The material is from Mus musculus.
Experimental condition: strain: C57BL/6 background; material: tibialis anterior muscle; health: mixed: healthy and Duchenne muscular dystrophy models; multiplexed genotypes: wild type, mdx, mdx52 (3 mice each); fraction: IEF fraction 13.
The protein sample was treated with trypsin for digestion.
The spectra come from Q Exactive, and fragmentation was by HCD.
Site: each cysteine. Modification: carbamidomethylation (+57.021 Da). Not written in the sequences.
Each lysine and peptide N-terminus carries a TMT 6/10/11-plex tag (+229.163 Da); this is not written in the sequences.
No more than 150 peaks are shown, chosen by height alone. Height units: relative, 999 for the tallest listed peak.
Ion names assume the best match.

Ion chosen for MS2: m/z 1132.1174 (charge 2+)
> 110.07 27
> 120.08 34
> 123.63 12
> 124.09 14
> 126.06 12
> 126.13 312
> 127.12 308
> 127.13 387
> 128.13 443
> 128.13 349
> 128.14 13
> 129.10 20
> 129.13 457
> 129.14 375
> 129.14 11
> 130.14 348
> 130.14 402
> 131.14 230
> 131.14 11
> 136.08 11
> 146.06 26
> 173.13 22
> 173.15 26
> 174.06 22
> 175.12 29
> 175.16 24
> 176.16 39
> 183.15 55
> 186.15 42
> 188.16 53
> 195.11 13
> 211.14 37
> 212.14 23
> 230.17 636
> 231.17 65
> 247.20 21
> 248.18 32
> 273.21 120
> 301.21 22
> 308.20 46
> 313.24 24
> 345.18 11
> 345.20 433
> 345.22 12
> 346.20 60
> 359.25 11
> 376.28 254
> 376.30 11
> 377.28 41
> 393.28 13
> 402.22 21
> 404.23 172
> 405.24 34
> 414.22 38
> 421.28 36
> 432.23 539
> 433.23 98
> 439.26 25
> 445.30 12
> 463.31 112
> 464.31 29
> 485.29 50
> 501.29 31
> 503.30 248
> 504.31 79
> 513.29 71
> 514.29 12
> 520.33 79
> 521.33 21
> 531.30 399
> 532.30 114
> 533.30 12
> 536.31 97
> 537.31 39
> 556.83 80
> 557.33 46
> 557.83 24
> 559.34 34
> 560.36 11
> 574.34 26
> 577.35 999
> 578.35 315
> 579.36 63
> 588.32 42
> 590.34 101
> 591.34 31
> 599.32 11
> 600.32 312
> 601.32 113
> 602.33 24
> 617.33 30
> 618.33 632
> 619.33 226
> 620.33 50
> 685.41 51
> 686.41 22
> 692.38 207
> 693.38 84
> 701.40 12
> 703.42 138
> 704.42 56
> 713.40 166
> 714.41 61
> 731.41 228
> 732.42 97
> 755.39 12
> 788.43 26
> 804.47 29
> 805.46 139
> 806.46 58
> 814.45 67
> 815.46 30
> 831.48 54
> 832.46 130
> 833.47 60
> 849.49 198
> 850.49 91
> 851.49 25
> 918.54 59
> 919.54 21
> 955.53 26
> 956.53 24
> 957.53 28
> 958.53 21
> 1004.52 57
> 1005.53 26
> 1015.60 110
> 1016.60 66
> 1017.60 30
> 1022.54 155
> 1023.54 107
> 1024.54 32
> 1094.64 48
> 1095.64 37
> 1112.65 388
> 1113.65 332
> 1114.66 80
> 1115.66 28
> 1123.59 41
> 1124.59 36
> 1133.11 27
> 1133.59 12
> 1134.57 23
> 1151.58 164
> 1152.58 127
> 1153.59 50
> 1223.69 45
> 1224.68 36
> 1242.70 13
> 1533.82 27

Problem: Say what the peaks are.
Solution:
376.28,y1
463.31,y2
520.33,y3
577.35,y4
692.38,y5
805.46,y6
918.54,y7
1015.60,y8
1112.65,y9
556.83,y9 2+
345.20,b1
432.23,b2
531.30,b3
618.33,b4
731.41,b5
832.46,b6
1022.54,b7
1151.58,b8
359.25,y1-NH3
445.30,y2-H2O
559.34,y4-H2O
788.43,y6-NH3
1094.64,y9-H2O
1223.69,y10-H2O
414.22,b2-H2O
513.29,b3-H2O
600.32,b4-H2O
713.40,b5-H2O
814.45,b6-H2O
1004.52,b7-H2O
404.23,a2
503.30,a3
590.34,a4
703.42,a5
804.47,a6
1123.59,a8
183.15,int PL-CO
195.11,int PP
211.14,int PL
308.20,int PPL
421.28,int PPLL
439.26,int PLLD
536.31,int PPLLD
230.17,cleaved tag
126.13,reporter
127.12,reporter
127.13,reporter
128.13,reporter
128.13,reporter
128.14,reporter
129.13,reporter
129.14,reporter
129.14,reporter
130.14,reporter
130.14,reporter
131.14,reporter
131.14,reporter
231.17,cleaved tag M+1
346.20,b1 M+1
377.28,y1 M+1
405.24,a2 M+1
433.23,b2 M+1
464.31,y2 M+1
504.31,a3 M+1
514.29,b3-H2O M+1
521.33,y3 M+1
532.30,b3 M+1
533.30,b3 M+2
537.31,int PPLLD M+1
557.33,y9 2+ M+1
557.83,y9 2+ M+2
578.35,y4 M+1
579.36,y4 M+2
591.34,a4 M+1
601.32,b4-H2O M+1
602.33,b4-H2O M+2
619.33,b4 M+1
620.33,b4 M+2
693.38,y5 M+1
704.42,a5 M+1
714.41,b5-H2O M+1
732.42,b5 M+1
806.46,y6 M+1
815.46,b6-H2O M+1
833.47,b6 M+1
919.54,y7 M+1
1005.53,b7-H2O M+1
1016.60,y8 M+1
1017.60,y8 M+2
1023.54,b7 M+1
1024.54,b7 M+2
1095.64,y9-H2O M+1
1113.65,y9 M+1
1114.66,y9 M+2
1115.66,y9 M+3
1124.59,a8 M+1
1152.58,b8 M+1
1153.59,b8 M+2
1224.68,y10-H2O M+1

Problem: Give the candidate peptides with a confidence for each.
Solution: DSVSITW(kyn)EPPLLDGGSK, probability 90%

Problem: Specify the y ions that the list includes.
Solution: y1, y2, y3, y4, y5, y6, y7, y8 and y9.

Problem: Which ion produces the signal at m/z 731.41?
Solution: The ion at m/z 731.41 is b5, corresponding to the first 5 residues (DSVSI), charge 1+.

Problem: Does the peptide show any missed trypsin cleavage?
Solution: There are none.